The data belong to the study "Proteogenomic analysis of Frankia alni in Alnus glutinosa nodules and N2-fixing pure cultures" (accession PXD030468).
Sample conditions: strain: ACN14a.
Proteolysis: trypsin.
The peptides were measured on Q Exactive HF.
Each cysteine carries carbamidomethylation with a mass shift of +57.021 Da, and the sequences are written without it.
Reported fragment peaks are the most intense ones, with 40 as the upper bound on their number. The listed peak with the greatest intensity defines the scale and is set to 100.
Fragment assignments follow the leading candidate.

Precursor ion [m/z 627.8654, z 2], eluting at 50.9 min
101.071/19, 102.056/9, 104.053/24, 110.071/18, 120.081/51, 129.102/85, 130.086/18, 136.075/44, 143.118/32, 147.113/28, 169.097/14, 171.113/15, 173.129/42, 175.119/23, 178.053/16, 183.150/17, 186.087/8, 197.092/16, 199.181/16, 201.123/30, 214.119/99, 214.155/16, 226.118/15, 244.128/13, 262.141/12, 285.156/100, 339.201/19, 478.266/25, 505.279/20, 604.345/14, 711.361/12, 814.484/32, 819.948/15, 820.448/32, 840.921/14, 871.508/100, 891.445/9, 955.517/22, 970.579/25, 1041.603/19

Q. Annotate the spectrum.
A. 147.113 -> y1+ +K, 505.279 -> y5+, 604.345 -> y6+ +V, 814.484 -> y8+ +PL, 871.508 -> y9+ +G, 970.579 -> y10+ +V, 1041.603 -> y11+ +A, 214.119 -> b2+ +VN, 285.156 -> b3+ +A, 129.102 -> y1-H2O+, 130.086 -> y1-NH3+, 197.092 -> b2-NH3+, 143.118 -> int(AV-CO), 171.113 -> int(AV), 186.087 -> int(NA), 104.053 -> M immonium

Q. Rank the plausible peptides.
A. VNAVGPLVGAVMK, 0.99

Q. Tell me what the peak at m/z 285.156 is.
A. At m/z 285.156 the ion is b3+, which denotes the first 3 residues (VNA), charge 1+.

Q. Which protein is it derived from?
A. Aspartyl/glutamyl-tRNA(Asn/Gln) amidotransferase subunit B (gatB, Q0RDI4), residues 471 to 483.

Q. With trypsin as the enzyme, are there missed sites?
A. None present.

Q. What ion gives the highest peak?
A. The annotation at m/z 871.508 is y9+, which stands for the last 9 residues (GPLVGAVMK), charge 1+.